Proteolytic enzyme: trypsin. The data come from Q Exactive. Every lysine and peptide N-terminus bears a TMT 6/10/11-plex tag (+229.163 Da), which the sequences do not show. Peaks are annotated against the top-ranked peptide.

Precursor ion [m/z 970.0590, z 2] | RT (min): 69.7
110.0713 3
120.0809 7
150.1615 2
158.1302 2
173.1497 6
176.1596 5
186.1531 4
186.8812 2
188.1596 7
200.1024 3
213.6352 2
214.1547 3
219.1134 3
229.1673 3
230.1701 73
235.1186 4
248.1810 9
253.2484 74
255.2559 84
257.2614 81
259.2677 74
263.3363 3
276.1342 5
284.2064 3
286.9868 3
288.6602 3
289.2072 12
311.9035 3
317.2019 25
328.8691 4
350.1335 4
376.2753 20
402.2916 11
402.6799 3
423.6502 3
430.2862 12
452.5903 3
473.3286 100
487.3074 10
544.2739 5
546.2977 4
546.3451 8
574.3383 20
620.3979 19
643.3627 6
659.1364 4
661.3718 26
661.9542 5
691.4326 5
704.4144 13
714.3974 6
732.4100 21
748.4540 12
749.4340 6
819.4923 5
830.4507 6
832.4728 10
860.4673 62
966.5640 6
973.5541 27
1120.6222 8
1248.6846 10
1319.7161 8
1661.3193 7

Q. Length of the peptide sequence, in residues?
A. 15 residues.

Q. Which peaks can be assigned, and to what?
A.
y1 +K: 376.2753
y2 +P: 473.3286
y3 +F: 620.3979
y4 +A: 691.4326
y5 +G: 748.4540
y6 +A: 819.4923
y7 +F: 966.5640
b1 +S: 317.2019
b2 +L: 430.2862
b3 +G: 487.3074
b4 +S: 574.3383
b5 +S: 661.3718
b6 +A: 732.4100
b7 +Q: 860.4673
b8 +I: 973.5541
b9 +F: 1120.6222
b11 +AG: 1248.6846
b12 +A: 1319.7161
b5-H2O: 643.3627
b6-H2O: 714.3974
a1: 289.2072
a2: 402.2916
a4: 546.3451
a6: 704.4144
a7: 832.4728
int. AQ: 200.1024
int. FA: 219.1134
int. FAG: 276.1342
imm(F): 120.0809
cleaved tag: 230.1701

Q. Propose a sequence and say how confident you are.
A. SLGSSAQIFAGAFPK (99%)

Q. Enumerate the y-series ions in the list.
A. y1, y2, y3, y4, y5, y6 and y7.

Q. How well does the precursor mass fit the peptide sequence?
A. By calculation the m/z is 970.0563, which means an error of +2.8 ppm.

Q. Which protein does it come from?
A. Alpha-mannosidase (KIW84_033128, A0A9D4XW30, Pisum sativum), residues 217 to 231.